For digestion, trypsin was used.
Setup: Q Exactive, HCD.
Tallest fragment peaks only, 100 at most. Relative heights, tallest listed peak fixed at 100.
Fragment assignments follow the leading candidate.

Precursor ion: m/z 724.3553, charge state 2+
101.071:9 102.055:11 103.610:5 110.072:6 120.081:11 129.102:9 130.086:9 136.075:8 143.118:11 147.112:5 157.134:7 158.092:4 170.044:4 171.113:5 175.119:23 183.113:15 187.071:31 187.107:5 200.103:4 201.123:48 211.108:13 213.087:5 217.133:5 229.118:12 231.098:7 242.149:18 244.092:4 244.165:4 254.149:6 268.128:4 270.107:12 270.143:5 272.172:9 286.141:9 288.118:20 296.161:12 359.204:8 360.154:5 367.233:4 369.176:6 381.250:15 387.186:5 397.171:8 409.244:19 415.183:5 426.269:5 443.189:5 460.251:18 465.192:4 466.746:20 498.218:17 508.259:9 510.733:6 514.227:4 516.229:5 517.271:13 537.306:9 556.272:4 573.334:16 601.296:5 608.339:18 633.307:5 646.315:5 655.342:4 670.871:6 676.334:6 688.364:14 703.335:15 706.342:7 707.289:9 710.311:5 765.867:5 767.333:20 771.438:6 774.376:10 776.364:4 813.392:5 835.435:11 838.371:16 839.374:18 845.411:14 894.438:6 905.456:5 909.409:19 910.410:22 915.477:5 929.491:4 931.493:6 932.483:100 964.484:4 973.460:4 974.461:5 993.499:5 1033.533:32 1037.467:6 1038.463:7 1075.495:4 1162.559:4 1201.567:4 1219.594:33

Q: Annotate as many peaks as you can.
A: 175.119 (y_1 +R) | 272.172 (y_2 +P) | 359.204 (y_3 +S) | 460.251 (y_4 +T) | 573.334 (y_5 +I) | 688.364 (y_6 +N[Deamidated]) | 835.435 (y_7 +F) | 932.483 (y_8 +P) | 466.746 (y_8^2) | 1033.533 (y_9 +T) | 517.271 (y_9^2) | 1219.594 (y_11 +GE) | 229.118 (b_2 +EV) | 286.141 (b_3 +G) | 415.183 (b_4 +E) | 516.229 (b_5 +T) | 158.092 (y_1-17) | 508.259 (y_9-18^2) | 601.296 (y_11-18^2) | 211.108 (b_2-18) | 268.128 (b_3-18) | 397.171 (b_4-18) | 498.218 (b_5-18) | 102.055 (a_1) | 201.123 (a_2) | 387.186 (a_4) | 187.071 (int GE) | 213.087 (int ET-18) | 231.098 (int ET) | 270.107 (int GET-18) | 288.118 (int GET) | 360.154 (int PFN[Deamidated]) | 120.081 (imm F)

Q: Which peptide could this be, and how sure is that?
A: EVGETPFN[Deamidated]ITSPR (0.99)

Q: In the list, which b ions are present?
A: b2, b3, b4 and b5.

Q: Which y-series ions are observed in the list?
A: y1, y2, y3, y4, y5, y6, y7, y8, y9 and y11.

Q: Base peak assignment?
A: m/z 932.483 corresponds to y_8, i.e. the last 8 residues (PFNITSPR), charge 1+.